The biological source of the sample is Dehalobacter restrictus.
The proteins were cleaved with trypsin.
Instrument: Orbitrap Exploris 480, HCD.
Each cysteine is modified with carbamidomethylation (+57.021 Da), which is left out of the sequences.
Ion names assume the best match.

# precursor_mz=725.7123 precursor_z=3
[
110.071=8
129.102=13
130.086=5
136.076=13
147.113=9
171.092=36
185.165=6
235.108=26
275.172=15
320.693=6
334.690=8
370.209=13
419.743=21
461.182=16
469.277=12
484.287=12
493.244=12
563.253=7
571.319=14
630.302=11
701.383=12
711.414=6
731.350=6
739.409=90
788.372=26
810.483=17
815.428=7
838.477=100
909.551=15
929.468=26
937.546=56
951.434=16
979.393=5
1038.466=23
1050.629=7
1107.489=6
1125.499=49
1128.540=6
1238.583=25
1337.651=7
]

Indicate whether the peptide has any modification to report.
None to report.

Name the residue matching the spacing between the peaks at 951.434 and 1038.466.
Subtraction gives 87.032, which matches the residue mass of serine (S) (87.032).

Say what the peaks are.
147.113 y1 | 275.172 y2 | 493.244 y4 | 630.302 y5 | 731.350 y6 | 788.372 y7 | 951.434 y8 | 1038.466 y9 | 1125.499 y10 | 563.253 y10++ | 1238.583 y11 | 1337.651 y12 | 484.287 b4 | 571.319 b5 | 334.690 b6++ | 739.409 b7 | 370.209 b7++ | 838.477 b8 | 419.743 b8++ | 937.546 b9 | 469.277 b9++ | 1050.629 b10 | 129.102 y1-H2O | 130.086 y1-NH3 | 1107.489 y10-H2O | 711.414 a7 | 810.483 a8 | 909.551 a9 | 110.071 H immonium | 136.076 Y immonium

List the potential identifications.
RLVDSPAVVLSSYGTHSMQK (confident)

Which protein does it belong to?
Chaperone protein HtpG (htpG, A0A857DKR0), residues 527 to 546.

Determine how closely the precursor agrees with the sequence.
Calc. m/z 725.7124, error -0.1 ppm.

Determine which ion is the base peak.
m/z 838.477 is identified as b8, representing the first 8 residues (RLVDSPAV), charge 1+.

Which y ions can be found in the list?
y1, y2, y4, y5, y6, y7, y8, y9, y10, y11 and y12.